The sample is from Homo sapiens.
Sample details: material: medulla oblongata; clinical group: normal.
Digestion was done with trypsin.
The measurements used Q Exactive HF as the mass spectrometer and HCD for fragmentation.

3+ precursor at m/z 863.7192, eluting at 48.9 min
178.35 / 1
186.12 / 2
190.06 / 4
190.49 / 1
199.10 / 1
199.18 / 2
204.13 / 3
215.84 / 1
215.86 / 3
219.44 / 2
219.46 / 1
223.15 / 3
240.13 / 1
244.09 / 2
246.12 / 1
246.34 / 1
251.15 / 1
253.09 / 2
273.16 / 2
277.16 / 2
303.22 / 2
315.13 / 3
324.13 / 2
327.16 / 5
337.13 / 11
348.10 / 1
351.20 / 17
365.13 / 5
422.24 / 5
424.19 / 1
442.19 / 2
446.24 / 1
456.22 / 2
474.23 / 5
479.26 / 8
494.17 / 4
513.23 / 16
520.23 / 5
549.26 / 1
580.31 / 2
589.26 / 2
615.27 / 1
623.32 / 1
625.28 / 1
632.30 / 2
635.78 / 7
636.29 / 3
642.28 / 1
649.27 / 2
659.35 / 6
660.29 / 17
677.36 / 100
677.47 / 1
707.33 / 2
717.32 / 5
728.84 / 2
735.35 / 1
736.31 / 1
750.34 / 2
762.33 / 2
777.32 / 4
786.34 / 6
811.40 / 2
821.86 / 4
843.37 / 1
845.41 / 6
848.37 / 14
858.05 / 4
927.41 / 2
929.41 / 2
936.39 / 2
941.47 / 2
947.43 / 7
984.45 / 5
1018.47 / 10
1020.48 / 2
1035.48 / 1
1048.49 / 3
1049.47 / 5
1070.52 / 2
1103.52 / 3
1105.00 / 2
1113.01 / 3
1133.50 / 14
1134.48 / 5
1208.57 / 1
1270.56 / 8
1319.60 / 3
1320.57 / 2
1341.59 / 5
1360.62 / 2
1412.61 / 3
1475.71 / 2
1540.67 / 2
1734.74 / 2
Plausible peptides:
- [Carbamidomethyl]-C[Carbamidomethyl]FEKNEAIQAAHDAVAQEGQC[Carbamidomethyl]R [leaning]
Neutral mass: 2588.136 Da
Assigned peaks: 190.06 [a1] | 315.13 [internal NEA] | 324.13 [internal AHD] | 337.13 [a2] | 365.13 [b2] | 494.17 [b3] | 520.23 [y4] | 589.26 [b9^2] | 635.78 [y11^2] | 649.27 [y5] | 660.29 [b11^2] | 728.84 [b12^2] | 736.31 [b5] | 762.33 [y14-NH3^2] | 777.32 [y6] | 786.34 [b13^2] | 821.86 [b14^2] | 848.37 [y7] | 858.05 [prec-NH3^3] | 927.41 [y17^2] | 929.41 [y8-H2O] | 936.39 [b7] | 947.43 [y8] | 984.45 [y18^2] | 1018.47 [y9] | 1035.48 [b18^2] | 1048.49 [y19^2] | 1049.47 [b8] | 1113.01 [y20^2] | 1133.50 [y10] | 1270.56 [y11] | 1319.60 [b11] | 1341.59 [y12] | 1412.61 [y13] | 1540.67 [y14]